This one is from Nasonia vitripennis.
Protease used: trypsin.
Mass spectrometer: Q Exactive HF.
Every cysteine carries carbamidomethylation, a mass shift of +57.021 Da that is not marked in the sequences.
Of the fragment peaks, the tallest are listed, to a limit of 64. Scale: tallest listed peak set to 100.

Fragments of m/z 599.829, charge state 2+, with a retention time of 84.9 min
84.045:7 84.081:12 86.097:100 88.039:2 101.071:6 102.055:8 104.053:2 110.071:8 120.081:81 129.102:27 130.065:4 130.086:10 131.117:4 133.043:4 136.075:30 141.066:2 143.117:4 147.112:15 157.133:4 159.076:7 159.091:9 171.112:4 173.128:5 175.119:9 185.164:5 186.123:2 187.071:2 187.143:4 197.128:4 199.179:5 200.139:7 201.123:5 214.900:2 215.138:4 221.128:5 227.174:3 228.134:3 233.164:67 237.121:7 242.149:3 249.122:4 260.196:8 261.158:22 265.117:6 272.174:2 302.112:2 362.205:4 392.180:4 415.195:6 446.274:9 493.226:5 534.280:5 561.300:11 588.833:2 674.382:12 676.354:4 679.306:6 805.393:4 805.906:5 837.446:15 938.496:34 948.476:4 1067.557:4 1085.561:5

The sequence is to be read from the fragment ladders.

The precursor appears at m/z 599.829 with charge 2+; its neutral mass is 1197.643 Da.

y-ion series, C-terminus onward, starting at 19.018 (water plus a proton):
y1 147.112: +128.094 = K
y2 260.196: +113.084 = L/I
y3 446.274: +186.078 = W
y4 561.300: +115.026 = D
y5 674.382: +113.082 = L/I
y6 837.446: +163.064 = Y
y7 938.496: +101.050 = T
y8 1085.561: +147.065 = F
MH+ minus the last y ion: 113.09 = L/I

b series (read from the N-terminus; start 1.007, a proton):
b2 261.158: +260.151 = a gap that fits F + L/I (order open)
b3 362.205: +101.047 = T

Peptide matched to the spectrum: LFTYLDWIK, computed mass 1197.643 Da. The steps do not tell L from I, so the letters chosen there are not shown by the ladders.

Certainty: 99%
Assigned peaks:
mz,ion
84.081,imm. K-NH3
86.097,imm. L/I
88.039,imm. D
120.081,imm. F
129.102,y1-H2O
130.086,y1-NH3
136.075,imm. Y
147.112,y1
159.091,imm. W
221.128,internal FT-CO
233.164,a2
237.121,internal TY-CO
249.122,internal FT
260.196,y2
261.158,b2
265.117,internal TY
302.112,internal DW
362.205,b3
392.180,internal YLD
415.195,internal LDW
446.274,y3
493.226,internal TYLD
534.280,y8-H2O++
561.300,y4
674.382,y5
837.446,y6
938.496,y7
1067.557,y8-H2O
1085.561,y8